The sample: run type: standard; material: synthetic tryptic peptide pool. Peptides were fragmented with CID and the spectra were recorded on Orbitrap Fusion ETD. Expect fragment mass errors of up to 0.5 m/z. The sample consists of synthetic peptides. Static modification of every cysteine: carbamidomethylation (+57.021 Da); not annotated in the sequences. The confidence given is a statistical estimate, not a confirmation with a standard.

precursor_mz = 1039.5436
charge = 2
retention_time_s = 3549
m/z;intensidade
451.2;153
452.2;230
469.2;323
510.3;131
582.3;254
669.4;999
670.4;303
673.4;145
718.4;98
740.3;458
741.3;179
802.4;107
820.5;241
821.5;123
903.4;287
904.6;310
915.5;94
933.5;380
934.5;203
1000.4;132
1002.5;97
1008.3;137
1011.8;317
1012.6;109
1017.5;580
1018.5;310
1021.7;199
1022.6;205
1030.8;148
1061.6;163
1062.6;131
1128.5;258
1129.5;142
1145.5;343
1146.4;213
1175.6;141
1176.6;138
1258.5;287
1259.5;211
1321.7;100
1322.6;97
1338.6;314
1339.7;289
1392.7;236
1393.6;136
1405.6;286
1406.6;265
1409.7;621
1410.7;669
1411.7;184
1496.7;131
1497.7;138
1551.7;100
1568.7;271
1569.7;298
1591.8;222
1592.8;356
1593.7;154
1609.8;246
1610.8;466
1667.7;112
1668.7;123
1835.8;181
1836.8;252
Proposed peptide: SPLIVYFLQNYASLQQHG
Estimated confidence: 0.99
Modifications: none
Elemental formula: C97H144N24O27
Bonds covered: 11 of 17
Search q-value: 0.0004
Precursor neutral mass: 2077.073 Da
Cleavage: one end was not made by the enzyme
Order not fixed by the main ion series: S1-I4, Q15-G18
Ion assignments:
y4-H2O+ 451.2
y4-NH3+ 452.2
y4+ 469.2
b5+ 510.3
y5+ 582.3
y6+ 669.4
y6+ isotope 670.4
b6+ 673.4
y7+ 740.3
y7+ isotope 741.3
b7-H2O+ 802.4
b7+ 820.5
b7+ isotope 821.5
y8+ 903.4
b8-H2O+ 915.5
b8+ 933.5
b8+ isotope 934.5
y9-NH3+ 1000.4
y9+ 1017.5
y9+ isotope 1018.5
precursor-H2O++ 1030.8
b9+ 1061.6
b9+ isotope 1062.6
y10-NH3+ 1128.5
y10-NH3+ isotope 1129.5
y10+ 1145.5
y10+ isotope 1146.4
b10+ 1175.6
y11+ 1258.5
y11+ isotope 1259.5
b11-NH3+ 1321.7
b11-NH3+ isotope 1322.6
b11+ 1338.6
b11+ isotope 1339.7
b12-NH3+ 1392.7
b12-NH3+ isotope 1393.6
y12+ 1405.6
y12+ isotope 1406.6
b12+ 1409.7
b12+ isotope 1410.7
b13+ 1496.7
b13+ isotope 1497.7
y13-NH3+ 1551.7
y13+ 1568.7
y13+ isotope 1569.7
b14-H2O+ 1591.8
b14+ 1609.8
y14+ 1667.7
y14+ isotope 1668.7